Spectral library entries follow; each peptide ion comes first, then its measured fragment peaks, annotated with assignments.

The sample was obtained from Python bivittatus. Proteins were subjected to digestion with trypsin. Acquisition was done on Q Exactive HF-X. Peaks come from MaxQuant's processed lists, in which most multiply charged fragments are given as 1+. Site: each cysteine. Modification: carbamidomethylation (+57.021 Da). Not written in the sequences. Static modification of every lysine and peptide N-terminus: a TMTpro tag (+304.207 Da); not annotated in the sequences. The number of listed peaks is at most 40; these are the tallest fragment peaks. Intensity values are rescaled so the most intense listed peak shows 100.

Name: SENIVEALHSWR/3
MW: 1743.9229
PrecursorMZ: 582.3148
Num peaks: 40
110.072 18 H immonium
120.081 2
136.076 4
175.119 11 y1
225.098 3 int. HS
229.118 4 int. VE
230.170 2
251.147 3
274.118 2 int. SW
293.147 7 y4^2
305.214 4 whole tag
323.225 5
361.198 4 y2
374.236 2
392.246 7 b1
448.230 16 y3
451.320 4
521.289 19 b2
567.278 3 y4-H2O
568.262 4 y4-NH3
585.289 24 y4
607.337 7 a3
635.332 100 b3
698.374 17 y5
720.421 15 a4
748.416 53 b4
769.411 26 y6
847.484 7 b5
880.443 3 y7-H2O
881.445 4
898.453 19 y7
899.456 32
976.527 3 b6
997.521 26 y8
1003.567 3
1008.508 2
1008.585 5
1047.565 5 b7
1110.608 2 y9
1164.706 7
Confidence: almost certain, 99%

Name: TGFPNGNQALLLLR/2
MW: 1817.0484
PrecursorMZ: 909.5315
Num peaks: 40
110.072 6
120.081 5 F immonium
136.076 5
175.119 11 y1
230.170 9
233.180 3
288.203 2 y2
305.214 8 whole tag
323.225 10
388.288 2
406.262 7 b1
418.299 4
451.320 9
463.283 6 b2
508.341 4
580.362 2
582.357 10 a3
610.352 16 b3
637.383 4
663.362 3
877.494 3
997.614 3 y9
1120.570 7 b8
1178.603 3
1191.606 9 b9
1208.711 29 y11
1304.693 4 b10
1355.780 2 y12
1412.801 11 y13
1513.848 5
1585.884 2
1588.896 4
1639.890 3
1644.913 11
1656.918 40
1661.933 74
1686.919 4
1770.864 3
1800.032 8
1818.055 100 prec
Confidence: almost certain, 99%

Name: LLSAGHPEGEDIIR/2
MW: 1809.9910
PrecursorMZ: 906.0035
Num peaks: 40
110.072 5 H immonium
175.119 12 y1
230.170 6
233.180 5
288.203 3 y2
305.215 8 whole tag
323.225 13
390.304 6 a1
401.287 13 y3
418.299 17 b1
451.320 5
516.314 4 y4
531.382 8 b2
618.414 5 b3
689.452 3 b4
702.378 9 y6
746.475 6 b5
855.536 6 a6
883.534 5 b6
884.534 6
928.474 9 y8
929.476 11
1065.531 5 y9
1123.555 8
1193.590 6 y11
1281.625 11
1394.710 15
1410.720 4 b11
1411.721 7 b11 iso1
1582.838 3
1633.839 3
1636.863 3
1638.857 4
1650.863 32
1655.880 65
1683.876 3
1812.000 100
2377.225 5
2394.237 12
2412.252 3
Confidence: almost certain, 99%

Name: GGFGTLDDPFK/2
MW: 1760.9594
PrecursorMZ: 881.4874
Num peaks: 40
110.072 7
120.081 5 F immonium
175.119 3
179.170 3
230.170 18
232.177 5
233.180 11
305.214 17 whole tag
323.225 10
362.236 10 b1
388.288 6
419.258 7 b2
451.320 39 y1
535.305 5
538.332 6 a3
540.322 3
566.326 9 b3
598.388 7 y2
623.346 6 b4
675.435 4
695.441 100 y3
696.399 4 a5
724.395 11 b5
810.468 17 y4
837.479 7 b6
907.396 3
925.495 6 y5
952.506 25 b7
1034.554 4
1038.584 3 y6
1049.522 4 b8-H2O
1067.533 74 b8
1196.649 4 y8
1311.654 5 b10
1457.754 4
1586.818 5
1600.828 26
1604.843 30
1743.954 3
1761.966 47 prec
Confidence: almost certain, 99%

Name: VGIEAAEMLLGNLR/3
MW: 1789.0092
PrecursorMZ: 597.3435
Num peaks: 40
110.072 3
120.081 3
143.082 8 int. AA
158.093 3 y1-NH3
161.544 3
172.072 5 int. GN
175.119 14 y1
199.181 3
201.087 12 int. EA
217.137 4 int. ML-CO
245.132 3 int. ML
272.124 4 int. EAA
285.156 5 int. LGN
300.478 5
305.214 3 whole tag
402.247 5 y3
404.283 9 b1
423.256 15
442.241 5 y4-NH3
451.319 3
459.267 61 y4
461.304 23 b2
487.779 6
546.394 4 a3
572.352 51 y5
572.383 3
574.389 47 b3
675.438 4 a4
685.436 29 y6
702.426 3
703.431 100 b4
774.468 81 b5
816.476 32 y7
845.505 20 b6
945.518 21 y8
974.548 41 b7
1016.555 5 y9
1087.592 3 y10
1105.585 7 b8
1656.026 3
Confidence: almost certain, 99%

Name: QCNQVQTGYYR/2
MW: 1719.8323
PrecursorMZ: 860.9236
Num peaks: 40
136.076 4 Y immonium
175.119 7 y1
230.170 4
233.180 2
305.214 3 whole tag
321.156 3 y2-NH3
405.278 3 a1
433.273 7 b1
558.267 3 y4
593.303 2 b2
659.315 4 y5
707.347 3 b3
724.373 1
787.373 2 y6
788.376 2
835.404 9 b4
852.419 2
886.442 2 y7
887.444 2
934.473 6 b5
1014.500 3 y8
1062.533 3 b6
1129.546 4
1163.578 2 b7
1221.604 2
1289.576 10
1417.635 3
1489.670 4
1492.678 5
1521.699 3
1530.676 2
1543.679 6
1548.696 15
1560.704 52
1565.720 100
1589.703 3
1593.716 7
1676.814 1
1704.816 7
1721.840 90
Confidence: almost certain, 99%